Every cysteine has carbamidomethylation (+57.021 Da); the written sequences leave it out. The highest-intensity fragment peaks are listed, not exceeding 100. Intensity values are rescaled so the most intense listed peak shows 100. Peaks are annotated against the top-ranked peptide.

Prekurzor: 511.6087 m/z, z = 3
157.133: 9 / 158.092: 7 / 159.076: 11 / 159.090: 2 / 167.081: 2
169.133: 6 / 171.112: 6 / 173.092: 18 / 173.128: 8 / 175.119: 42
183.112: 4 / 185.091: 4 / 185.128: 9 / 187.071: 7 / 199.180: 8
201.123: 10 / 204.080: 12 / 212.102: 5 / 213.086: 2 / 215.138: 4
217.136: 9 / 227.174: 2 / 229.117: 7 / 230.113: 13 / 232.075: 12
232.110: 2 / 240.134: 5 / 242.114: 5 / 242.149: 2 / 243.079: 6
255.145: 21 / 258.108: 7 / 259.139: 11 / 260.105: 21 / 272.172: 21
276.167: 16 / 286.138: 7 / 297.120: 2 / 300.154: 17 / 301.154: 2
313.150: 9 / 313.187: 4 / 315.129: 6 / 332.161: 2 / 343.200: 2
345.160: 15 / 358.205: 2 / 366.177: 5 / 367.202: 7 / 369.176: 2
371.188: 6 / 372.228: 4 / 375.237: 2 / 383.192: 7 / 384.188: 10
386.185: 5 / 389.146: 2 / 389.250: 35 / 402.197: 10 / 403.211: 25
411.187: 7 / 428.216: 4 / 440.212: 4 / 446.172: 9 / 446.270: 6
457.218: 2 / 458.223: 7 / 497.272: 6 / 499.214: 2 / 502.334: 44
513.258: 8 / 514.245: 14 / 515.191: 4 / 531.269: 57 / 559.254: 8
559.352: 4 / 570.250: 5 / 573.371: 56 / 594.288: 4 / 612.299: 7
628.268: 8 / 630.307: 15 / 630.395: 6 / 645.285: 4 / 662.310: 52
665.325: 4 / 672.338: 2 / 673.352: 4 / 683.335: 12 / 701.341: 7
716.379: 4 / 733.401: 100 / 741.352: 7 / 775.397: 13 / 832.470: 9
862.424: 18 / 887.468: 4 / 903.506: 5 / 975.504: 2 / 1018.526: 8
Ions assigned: y1 +R = 175.119, y2 +T = 276.167, y3 +I = 389.250, y4 +L = 502.334, y5 +A = 573.371, y6 +C = 733.401, y6++ = 367.202, y7 +V = 832.470, y8 +A = 903.506, y9 +D = 1018.526, y14++ = 716.379, b2 +TA = 173.092, b5 +SAA = 402.197, b7 +LD = 630.307, b8 +A = 701.341, y1-NH3 = 158.092, y2-NH3 = 259.139, y3-NH3 = 372.228, b3-H2O = 242.114, b4-H2O = 313.150, b5-H2O = 384.188, b6-H2O = 497.272, b7-H2O = 612.299, b8-H2O = 683.335, a8 = 673.352, int(AL-CO) = 157.133, int(AS) = 159.076, int(AV) = 171.112, int(AL) = 185.128, int(DA) = 187.071, int(LI-CO) = 199.180, int(LD-CO) = 201.123, int(CA-CO) = 204.080, int(ASA-H2O) = 212.102, int(IT) = 215.138, int(LI) = 227.174, int(LD) = 229.117, int(ASA) = 230.113, int(CA) = 232.075, int(DAV) = 286.138, int(ALD) = 300.154, int(CAL) = 345.160
Candidates:
* TASAALDAVCALITR (0.99)
Calculated mass: 1531.8028 Da
Explained intensity: 56%
Bonds covered: 12 of 14
Source protein: DNA-binding protein HU (hup, Q5LM20)
Organism: Ruegeria pomeroyi
Neutral mass: 1531.804 Da
Order not shown by the fragments: S3-A5
Likely interfering peptide: MQEGILSLMQMPR (3+), giving b2 = 260.105, y2 = 272.172, b3 = 389.146, y3 = 403.211, b4 = 446.172, y4 = 531.269, b5 = 559.254, y5 = 662.310, b6 = 672.338, y6 = 775.397, y7 = 862.424, y8 = 975.504

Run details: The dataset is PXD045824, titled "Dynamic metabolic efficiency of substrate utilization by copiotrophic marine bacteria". Organisms in this study: Alteromonas macleodii and Ruegeria pomeroyi DSS-3. Conditions of this sample: strain: DSS-3; material: cells; medium: glucose + acetate. Proteolysis was carried out with trypsin. MS used: Orbitrap Fusion.